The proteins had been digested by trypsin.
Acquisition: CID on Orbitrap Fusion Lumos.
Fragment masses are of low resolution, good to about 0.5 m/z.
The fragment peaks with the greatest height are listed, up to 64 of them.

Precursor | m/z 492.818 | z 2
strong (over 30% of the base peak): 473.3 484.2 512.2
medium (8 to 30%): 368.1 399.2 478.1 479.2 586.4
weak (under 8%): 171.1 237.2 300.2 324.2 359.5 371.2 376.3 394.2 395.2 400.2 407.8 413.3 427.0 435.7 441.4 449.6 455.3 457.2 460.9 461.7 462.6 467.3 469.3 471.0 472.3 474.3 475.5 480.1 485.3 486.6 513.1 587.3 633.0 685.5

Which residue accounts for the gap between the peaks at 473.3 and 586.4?
Here the gap is 113.1, a match for leucine or isoleucine (L/I) with its residue mass of 113.1.

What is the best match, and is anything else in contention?
1. AVEVLPK[TMT6plex], probability 99%

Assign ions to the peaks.
  473.3 y2
  512.2 b5
  484.2 prec-H2O²⁺
  399.2 b4
  586.4 y3
  513.1 b5 M+1
  474.3 y2 M+1
  407.8 y5²⁺
  300.2 b3
  685.5 y4
  376.3 y1
  371.2 a4
  400.2 b4 M+1
  587.3 y3 M+1

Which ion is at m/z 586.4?
Peak at m/z 586.4, assigned y3: the last 3 residues (LPK), charge 1+.

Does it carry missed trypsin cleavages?
Count: 0.

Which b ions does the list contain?
b3, b4 and b5.

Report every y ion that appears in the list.
y1, y2, y3, y4 and y5.